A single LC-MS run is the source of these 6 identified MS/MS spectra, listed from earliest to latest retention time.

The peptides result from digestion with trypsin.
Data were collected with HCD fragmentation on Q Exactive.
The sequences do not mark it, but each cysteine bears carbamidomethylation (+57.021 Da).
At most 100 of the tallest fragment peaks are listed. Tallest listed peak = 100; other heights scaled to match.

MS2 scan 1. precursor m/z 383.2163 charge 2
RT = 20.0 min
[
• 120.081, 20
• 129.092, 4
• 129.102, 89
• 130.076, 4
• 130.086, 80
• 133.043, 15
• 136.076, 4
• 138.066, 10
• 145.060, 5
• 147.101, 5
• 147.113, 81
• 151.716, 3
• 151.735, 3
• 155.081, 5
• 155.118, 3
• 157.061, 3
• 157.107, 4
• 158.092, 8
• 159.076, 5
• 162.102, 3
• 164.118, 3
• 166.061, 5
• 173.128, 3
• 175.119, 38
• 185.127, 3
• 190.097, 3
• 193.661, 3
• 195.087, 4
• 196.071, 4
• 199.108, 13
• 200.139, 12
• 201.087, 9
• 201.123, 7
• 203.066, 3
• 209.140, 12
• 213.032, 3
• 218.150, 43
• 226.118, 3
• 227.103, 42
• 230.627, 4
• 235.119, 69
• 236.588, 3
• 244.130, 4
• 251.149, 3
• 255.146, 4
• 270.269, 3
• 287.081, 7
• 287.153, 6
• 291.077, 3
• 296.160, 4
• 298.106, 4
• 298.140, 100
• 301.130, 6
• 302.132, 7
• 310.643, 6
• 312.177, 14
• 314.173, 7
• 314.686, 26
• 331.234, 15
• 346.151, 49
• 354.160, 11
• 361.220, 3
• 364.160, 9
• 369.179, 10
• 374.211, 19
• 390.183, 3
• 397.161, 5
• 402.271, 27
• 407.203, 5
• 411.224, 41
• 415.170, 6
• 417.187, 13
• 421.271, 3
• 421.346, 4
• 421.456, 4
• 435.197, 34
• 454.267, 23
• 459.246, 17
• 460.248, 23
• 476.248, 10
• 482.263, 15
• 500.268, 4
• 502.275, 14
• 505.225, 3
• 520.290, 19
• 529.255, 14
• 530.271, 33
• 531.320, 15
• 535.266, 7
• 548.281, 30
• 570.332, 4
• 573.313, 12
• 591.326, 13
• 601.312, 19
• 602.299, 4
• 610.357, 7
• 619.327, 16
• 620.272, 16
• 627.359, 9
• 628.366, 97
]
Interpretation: HPEALAK (confidence 99%)
Precursor mass error: -0.1 ppm
Explained intensity: 66%
Bond coverage: 6 of 6
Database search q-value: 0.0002
Peaks accounted for: y1 +K 147.113, y2 +A 218.150, y3 +L 331.234, y4 +A 402.271, y6 +PE 628.366, y6++ 314.686, b2 +HP 235.119, b3 +E 364.160, b4 +A 435.197, b5 +L 548.281, y1-H2O 129.102, y1-NH3 130.086, y2-H2O 200.139, y2-NH3 201.123, y6-H2O 610.357, b3-H2O 346.151, b4-H2O 417.187, b5-H2O 530.271, b6-H2O 601.312, a4 407.203, a5 520.290, precursor-H2O++ 374.211, AL internal 185.127, PE-CO internal 199.108, EA internal 201.087, PE internal 227.103, EAL-H2O internal 296.160, PEA internal 298.140, EAL internal 314.173, PEAL internal 411.224, PEALA internal 482.263

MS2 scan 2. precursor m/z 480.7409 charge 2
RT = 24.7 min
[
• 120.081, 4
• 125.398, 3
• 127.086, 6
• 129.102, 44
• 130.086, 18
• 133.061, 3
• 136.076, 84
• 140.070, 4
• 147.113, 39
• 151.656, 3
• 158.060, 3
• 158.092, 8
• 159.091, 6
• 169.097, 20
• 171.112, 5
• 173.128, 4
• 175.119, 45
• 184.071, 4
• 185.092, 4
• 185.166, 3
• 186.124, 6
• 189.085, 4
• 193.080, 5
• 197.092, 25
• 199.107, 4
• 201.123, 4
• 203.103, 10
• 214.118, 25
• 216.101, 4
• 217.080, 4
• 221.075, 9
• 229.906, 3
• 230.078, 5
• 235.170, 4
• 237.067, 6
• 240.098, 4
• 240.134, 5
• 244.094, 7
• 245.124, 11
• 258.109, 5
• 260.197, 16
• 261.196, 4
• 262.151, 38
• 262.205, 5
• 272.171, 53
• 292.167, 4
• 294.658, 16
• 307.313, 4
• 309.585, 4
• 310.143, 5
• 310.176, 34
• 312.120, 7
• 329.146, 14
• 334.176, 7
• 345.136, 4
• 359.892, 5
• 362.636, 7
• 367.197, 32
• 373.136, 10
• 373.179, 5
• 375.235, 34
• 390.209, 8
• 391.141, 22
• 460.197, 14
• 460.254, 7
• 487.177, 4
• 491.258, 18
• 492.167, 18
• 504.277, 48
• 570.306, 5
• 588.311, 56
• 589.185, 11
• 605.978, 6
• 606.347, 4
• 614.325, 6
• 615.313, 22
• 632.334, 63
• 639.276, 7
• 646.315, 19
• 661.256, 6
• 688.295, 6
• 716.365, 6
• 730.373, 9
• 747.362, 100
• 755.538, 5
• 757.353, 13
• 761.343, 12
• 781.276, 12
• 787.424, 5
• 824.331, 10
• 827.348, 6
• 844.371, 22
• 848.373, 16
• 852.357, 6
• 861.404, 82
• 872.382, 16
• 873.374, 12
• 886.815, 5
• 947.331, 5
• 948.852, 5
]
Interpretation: VNDQEISR (confidence 99%)
Precursor mass error: +0.0 ppm
Explained intensity: 39%
Bond coverage: 7 of 7
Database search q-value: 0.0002
Peaks accounted for: y1 +R 175.119, y2 +S 262.151, y3 +I 375.235, y4 +E 504.277, y5 +Q 632.334, y6 +D 747.362, y7 +N 861.404, b2 +VN 214.118, b3 +D 329.146, y1-NH3 158.092, y2-NH3 245.124, y5-H2O 614.325, y5-NH3 615.313, y7-NH3 844.371, b2-NH3 197.092, b3-NH3 312.120, a2 186.124, DQE internal 373.136, NDQE internal 487.177

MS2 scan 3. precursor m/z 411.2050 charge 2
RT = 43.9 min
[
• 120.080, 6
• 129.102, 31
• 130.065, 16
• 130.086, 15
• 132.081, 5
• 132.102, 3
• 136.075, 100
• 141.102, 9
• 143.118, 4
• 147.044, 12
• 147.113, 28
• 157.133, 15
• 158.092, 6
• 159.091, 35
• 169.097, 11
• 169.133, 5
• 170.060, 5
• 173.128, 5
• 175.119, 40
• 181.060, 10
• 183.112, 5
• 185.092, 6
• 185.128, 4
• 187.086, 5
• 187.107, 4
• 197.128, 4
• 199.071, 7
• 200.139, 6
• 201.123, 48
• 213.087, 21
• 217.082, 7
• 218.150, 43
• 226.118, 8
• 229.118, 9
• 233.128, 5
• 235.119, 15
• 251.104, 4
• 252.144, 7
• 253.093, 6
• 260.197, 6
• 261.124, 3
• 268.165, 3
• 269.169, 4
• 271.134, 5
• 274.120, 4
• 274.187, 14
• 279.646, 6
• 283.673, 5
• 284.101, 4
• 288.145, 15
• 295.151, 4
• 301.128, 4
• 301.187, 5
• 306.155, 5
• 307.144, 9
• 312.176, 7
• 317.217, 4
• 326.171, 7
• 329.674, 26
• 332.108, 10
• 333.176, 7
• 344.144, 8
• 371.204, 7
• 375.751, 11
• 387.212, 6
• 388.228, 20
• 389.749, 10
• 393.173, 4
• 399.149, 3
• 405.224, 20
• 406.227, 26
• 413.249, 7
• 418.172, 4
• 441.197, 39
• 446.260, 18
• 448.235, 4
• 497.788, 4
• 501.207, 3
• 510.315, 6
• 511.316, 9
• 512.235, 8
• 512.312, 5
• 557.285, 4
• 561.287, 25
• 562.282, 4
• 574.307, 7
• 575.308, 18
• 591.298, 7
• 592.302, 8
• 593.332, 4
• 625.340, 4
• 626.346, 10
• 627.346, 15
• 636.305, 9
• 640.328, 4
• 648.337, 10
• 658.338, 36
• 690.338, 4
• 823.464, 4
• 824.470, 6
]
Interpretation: YPDLDAK (confidence 99%)
Precursor mass error: -1.5 ppm
Explained intensity: 40%
Bond coverage: 6 of 6
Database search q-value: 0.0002
Peaks accounted for: y1 +K 147.113, y2 +A 218.150, y3 +D 333.176, y4 +L 446.260, y5 +D 561.287, y6 +P 658.338, y6++ 329.674, b2 +YP 261.124, y1-H2O 129.102, y1-NH3 130.086, y2-H2O 200.139, y2-NH3 201.123, y6-H2O 640.328, a2 233.128, PDL internal 326.171, DLD internal 344.144, PDLD internal 441.197, PDLDA internal 512.235, immonium Y 136.075

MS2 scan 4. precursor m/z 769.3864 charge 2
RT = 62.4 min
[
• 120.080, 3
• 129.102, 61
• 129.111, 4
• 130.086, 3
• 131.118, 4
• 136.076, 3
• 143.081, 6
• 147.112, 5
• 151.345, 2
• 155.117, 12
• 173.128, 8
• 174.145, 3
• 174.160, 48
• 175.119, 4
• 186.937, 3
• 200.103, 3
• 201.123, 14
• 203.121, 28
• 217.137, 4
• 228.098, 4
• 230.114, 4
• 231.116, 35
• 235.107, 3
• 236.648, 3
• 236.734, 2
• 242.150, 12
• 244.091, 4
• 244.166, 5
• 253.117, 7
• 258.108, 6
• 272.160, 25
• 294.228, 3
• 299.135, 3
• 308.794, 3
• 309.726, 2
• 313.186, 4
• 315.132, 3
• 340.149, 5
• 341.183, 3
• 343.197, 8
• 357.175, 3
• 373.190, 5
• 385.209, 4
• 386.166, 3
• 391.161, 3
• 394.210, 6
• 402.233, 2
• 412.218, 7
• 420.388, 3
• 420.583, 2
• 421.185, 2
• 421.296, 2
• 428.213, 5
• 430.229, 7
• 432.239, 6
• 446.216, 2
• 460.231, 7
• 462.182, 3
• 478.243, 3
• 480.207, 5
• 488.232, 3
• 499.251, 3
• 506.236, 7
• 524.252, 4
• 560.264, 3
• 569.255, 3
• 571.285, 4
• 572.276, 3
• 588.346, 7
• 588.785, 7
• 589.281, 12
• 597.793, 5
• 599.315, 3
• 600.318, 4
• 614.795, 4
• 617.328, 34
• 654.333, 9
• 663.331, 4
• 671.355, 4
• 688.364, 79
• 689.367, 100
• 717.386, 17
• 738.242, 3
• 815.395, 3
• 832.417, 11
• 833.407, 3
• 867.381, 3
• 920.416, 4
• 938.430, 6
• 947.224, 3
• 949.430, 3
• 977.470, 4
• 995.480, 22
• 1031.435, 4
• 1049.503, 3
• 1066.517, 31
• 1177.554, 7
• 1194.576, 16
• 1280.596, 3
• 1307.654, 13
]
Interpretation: VMLQAYDEGRLDK (confidence 99%)
Precursor mass error: -1.5 ppm
Explained intensity: 34%
Bond coverage: 8 of 12
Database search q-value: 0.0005
Peaks accounted for: y1 +K 147.112, y5 588.346, y6 +E 717.386, y7 +D 832.417, y8 +Y 995.480, y9 +A 1066.517, y10 +Q 1194.576, y10++ 597.793, y11 +L 1307.654, y11++ 654.333, b2 +VM 231.116, y1-H2O 129.102, y1-NH3 130.086, y7-NH3 815.395, y8-H2O 977.470, y10-NH3 1177.554, y10-H2O++ 588.785, y10-NH3++ 589.281, a2 203.121, LQA internal 313.186, MLQ internal 373.190, immonium Y 136.076

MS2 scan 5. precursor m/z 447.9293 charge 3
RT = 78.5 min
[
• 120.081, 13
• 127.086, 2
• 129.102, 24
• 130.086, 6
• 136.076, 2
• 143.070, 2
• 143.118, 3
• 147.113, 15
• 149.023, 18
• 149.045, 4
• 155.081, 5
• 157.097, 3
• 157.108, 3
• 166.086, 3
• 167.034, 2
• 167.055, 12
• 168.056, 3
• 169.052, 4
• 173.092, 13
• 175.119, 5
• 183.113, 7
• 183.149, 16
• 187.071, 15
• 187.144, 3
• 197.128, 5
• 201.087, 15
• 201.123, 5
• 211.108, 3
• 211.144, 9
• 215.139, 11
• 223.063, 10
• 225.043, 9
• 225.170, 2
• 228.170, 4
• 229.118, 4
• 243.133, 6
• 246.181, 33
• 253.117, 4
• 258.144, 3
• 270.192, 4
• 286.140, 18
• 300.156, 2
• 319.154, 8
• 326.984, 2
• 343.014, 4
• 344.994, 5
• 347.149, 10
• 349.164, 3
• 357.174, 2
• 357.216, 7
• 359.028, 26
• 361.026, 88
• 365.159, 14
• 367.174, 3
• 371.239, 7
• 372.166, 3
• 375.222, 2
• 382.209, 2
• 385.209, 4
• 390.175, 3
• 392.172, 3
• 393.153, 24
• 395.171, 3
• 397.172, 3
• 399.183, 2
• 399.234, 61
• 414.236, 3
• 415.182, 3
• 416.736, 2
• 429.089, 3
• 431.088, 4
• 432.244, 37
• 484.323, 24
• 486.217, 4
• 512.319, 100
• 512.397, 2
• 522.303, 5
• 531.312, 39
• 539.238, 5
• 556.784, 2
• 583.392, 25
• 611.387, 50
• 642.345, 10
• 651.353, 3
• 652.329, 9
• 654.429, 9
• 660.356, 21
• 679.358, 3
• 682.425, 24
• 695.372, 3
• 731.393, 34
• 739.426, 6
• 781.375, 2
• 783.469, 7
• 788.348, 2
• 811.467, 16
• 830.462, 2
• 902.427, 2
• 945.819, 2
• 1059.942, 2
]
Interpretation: RLELVAEVGEVK (confidence 99%)
Precursor mass error: -0.2 ppm
Explained intensity: 62%
Bond coverage: 10 of 11
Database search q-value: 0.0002
Peaks accounted for: y1 +K 147.113, y2 +V 246.181, y3 +E 375.222, y4 +G 432.244, y5 +V 531.312, y6 +E 660.356, y7 +A 731.393, y8 +V 830.462, b2 +RL 270.192, b3 +E 399.234, b4 +L 512.319, b5 +V 611.387, b6 +A 682.425, b7 +E 811.467, y1-H2O 129.102, y1-NH3 130.086, y2-H2O 228.170, y3-H2O 357.216, y4-H2O 414.236, y6-H2O 642.345, b2-NH3++ 127.086, b3-NH3 382.209, a3 371.239, a4 484.323, a5 583.392, a6 654.429, a7 783.469, VG internal 157.097, AE-CO internal 173.092, GE internal 187.071, AE internal 201.087, EV-CO internal 201.123, EV-H2O internal 211.108, LE-CO internal 215.139, EV internal 229.118, LE internal 243.133, EVG internal 286.140, VAE internal 300.156, AEVG internal 357.174, VGEV internal 385.209, EVGE internal 415.182

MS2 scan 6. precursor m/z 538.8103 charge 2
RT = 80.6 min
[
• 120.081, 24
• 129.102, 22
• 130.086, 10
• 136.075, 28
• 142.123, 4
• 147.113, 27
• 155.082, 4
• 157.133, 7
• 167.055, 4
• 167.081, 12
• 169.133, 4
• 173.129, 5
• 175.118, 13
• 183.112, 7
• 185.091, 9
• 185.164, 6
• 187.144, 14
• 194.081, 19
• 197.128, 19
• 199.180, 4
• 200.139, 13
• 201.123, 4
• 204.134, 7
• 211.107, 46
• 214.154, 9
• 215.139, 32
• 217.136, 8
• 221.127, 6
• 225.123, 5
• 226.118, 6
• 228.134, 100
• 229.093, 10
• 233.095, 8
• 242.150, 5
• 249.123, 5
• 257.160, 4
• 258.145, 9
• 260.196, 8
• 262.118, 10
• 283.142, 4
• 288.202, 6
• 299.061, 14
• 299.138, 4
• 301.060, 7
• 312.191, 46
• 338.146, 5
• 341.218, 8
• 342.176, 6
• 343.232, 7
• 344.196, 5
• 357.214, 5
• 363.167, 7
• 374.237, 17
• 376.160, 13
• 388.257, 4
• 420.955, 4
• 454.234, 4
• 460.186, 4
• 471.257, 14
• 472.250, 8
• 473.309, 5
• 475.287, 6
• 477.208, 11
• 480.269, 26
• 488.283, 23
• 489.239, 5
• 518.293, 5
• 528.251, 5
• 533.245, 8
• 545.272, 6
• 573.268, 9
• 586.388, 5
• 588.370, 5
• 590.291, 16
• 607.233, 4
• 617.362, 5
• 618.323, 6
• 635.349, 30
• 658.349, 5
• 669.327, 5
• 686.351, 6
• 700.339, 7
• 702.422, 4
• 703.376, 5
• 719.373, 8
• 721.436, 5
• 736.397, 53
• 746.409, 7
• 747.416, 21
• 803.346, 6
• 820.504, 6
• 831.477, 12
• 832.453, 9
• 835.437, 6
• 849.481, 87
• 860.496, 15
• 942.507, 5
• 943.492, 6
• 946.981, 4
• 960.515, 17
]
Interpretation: VQITFNNLK (confidence 99%)
Precursor mass error: +3.2 ppm
Explained intensity: 60%
Bond coverage: 7 of 8
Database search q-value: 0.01
Peaks accounted for: y1 +K 147.113, y2 +L 260.196, y3 +N 374.237, y4 +N 488.283, y5 +F 635.349, y6 +T 736.397, y7 +I 849.481, b2 +VQ 228.134, b3 +I 341.218, b6 +TFN 703.376, y1-H2O 129.102, y1-NH3 130.086, y3-NH3 357.214, y4-NH3 471.257, y5-NH3 618.323, y6-NH3 719.373, y7-H2O 831.477, y7-NH3 832.453, y8-NH3 960.515, y8-H2O++ 480.269, b2-NH3 211.107, b6-NH3 686.351, a2 200.139, IT-CO internal 187.144, IT-H2O internal 197.128, QI-CO internal 214.154, IT internal 215.139, TF-CO internal 221.127, NN internal 229.093, QI internal 242.150, TF internal 249.123, FN internal 262.118, NNL internal 342.176, TFN internal 363.167, FNN internal 376.160, TFNN internal 477.208, immonium F 120.081